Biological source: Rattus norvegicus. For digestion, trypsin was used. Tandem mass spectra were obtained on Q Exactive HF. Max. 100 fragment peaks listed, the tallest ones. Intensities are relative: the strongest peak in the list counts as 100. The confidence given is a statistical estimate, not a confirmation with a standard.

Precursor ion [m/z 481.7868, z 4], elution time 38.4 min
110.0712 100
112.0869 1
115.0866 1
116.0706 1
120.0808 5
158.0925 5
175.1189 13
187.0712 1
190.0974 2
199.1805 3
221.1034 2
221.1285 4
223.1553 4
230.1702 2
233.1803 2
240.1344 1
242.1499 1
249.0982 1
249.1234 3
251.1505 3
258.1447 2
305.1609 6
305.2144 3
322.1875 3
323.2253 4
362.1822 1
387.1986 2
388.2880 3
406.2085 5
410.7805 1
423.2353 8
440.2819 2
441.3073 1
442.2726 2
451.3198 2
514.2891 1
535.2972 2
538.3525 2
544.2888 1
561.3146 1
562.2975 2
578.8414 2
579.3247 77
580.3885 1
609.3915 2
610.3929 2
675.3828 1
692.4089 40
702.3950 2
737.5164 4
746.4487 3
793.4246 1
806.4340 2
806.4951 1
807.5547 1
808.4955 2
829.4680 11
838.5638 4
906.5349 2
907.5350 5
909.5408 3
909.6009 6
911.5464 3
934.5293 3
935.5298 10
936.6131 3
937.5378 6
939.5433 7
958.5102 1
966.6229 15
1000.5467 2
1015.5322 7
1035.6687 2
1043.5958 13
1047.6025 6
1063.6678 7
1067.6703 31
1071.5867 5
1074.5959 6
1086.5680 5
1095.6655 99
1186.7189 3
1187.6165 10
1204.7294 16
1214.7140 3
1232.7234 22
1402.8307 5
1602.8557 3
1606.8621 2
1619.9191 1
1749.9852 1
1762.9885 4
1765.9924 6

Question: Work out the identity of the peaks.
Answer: {"175.1189": "y1 +R", "322.1875": "y2 +F", "423.2353": "y3 +T", "579.3247": "y5 +GV", "692.4089": "y6 +L", "829.4680": "y7 +H", "958.5102": "y8 +E", "1015.5322": "y9 +G", "1086.5680": "y10 +A", "1187.6165": "y11 +T", "737.5164": "b1 +(tmtpro)-K(tmtpro)", "838.5638": "b2 +T", "909.6009": "b3 +A", "966.6229": "b4 +G", "1095.6655": "b5 +E", "1232.7234": "b6 +H", "1402.8307": "b8 +LG", "158.0925": "y1-NH3", "305.1609": "y2-NH3", "406.2085": "y3-NH3", "561.3146": "y5-H2O", "562.2975": "y5-NH3", "675.3828": "y6-NH3", "410.7805": "b2-H2O^2+", "1214.7140": "b6-H2O", "1067.6703": "a5", "1204.7294": "a6", "187.0712": "internal GE", "221.1285": "internal TF-CO", "223.1553": "internal HL-CO", "240.1344": "internal GVT-H2O", "249.1234": "internal TF", "251.1505": "internal HL", "258.1447": "internal GVT", "110.0712": "imm(H)", "112.0869": "imm(R-NH3)", "120.0808": "imm(F)", "305.2144": "tag ion"}

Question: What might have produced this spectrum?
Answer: (tmtpro)-K(tmtpro)TAGEHLGVTFR
Confidence: very high
Close rivals: none

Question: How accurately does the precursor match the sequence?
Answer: The m/z should be 481.7870 in theory, so the error is -0.3 ppm.

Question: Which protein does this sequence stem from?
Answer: MAGUK p55 subfamily member 2 (Mpp2, D3ZAA9), residues 145 to 156 (not unique: other genes encoding it, 1).

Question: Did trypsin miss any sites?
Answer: Missed after K1; count 1.

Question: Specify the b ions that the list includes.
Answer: b1, b2, b3, b4, b5, b6 and b8.